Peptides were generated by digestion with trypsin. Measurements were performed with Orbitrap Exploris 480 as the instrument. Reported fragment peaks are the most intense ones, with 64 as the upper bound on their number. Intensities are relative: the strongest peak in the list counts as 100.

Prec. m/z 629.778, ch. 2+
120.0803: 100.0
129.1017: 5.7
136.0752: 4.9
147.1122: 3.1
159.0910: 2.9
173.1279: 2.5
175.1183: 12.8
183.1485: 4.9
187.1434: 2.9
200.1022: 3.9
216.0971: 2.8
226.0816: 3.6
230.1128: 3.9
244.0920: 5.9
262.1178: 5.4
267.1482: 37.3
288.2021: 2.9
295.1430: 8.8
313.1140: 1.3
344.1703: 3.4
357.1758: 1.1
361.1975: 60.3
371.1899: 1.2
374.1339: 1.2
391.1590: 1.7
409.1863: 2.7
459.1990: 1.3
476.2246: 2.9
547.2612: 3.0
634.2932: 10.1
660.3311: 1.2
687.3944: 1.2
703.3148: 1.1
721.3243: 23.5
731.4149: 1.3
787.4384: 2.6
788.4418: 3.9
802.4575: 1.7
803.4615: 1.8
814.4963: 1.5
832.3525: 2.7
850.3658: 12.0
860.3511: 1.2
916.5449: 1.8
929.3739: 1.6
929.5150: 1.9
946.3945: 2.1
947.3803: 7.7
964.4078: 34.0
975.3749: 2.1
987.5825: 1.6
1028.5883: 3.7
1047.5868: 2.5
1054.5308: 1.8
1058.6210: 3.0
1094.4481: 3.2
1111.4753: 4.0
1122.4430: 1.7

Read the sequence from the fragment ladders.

The uncharged mass of the precursor at m/z 629.778 (2+) is 1257.541 Da.

The y ions, taken from the C-terminus, build up from water plus a proton (19.018):
y1 175.1183: +156.1005 = R
y2 361.1975: +186.0792 = W
y3 476.2246: +115.0271 = D
y4 547.2612: +71.0366 = A
y5 634.2932: +87.0320 = S
y6 721.3243: +87.0311 = S
y7 850.3658: +129.0415 = E
y8 964.4078: +114.0420 = N
y9 1111.4753: +147.0675 = F
Gap from the last y ion to MH+: 147.07 = F

With a proton (1.007) as the starting point, the b ladder from the N-terminus reads:
b2 295.1430: +294.1357 = a mass that would fit F + F
b3 409.1863: +114.0433 = N

Record: peptide FFNESSADWR, matched; mass 1257.541 Da, calculated.

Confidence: 99%
Fragment annotation: y1 at 175.1183 | y2 at 361.1975 | y3 at 476.2246 | y4 at 547.2612 | y5 at 634.2932 | y6 at 721.3243 | y7 at 850.3658 | y8 at 964.4078 | y9 at 1111.4753 | b2 at 295.1430 | b3 at 409.1863 | y2-NH3 at 344.1703 | y3-NH3 at 459.1990 | y6-H2O at 703.3148 | y7-H2O at 832.3525 | y8-H2O at 946.3945 | y8-NH3 at 947.3803 | y9-NH3 at 1094.4481 | a2 at 267.1482 | NE-CO internal at 216.0971 | NE-H2O internal at 226.0816 | NE internal at 244.0920 | FN internal at 262.1178 | FNE internal at 391.1590 | F immonium at 120.0803 | W immonium at 159.0910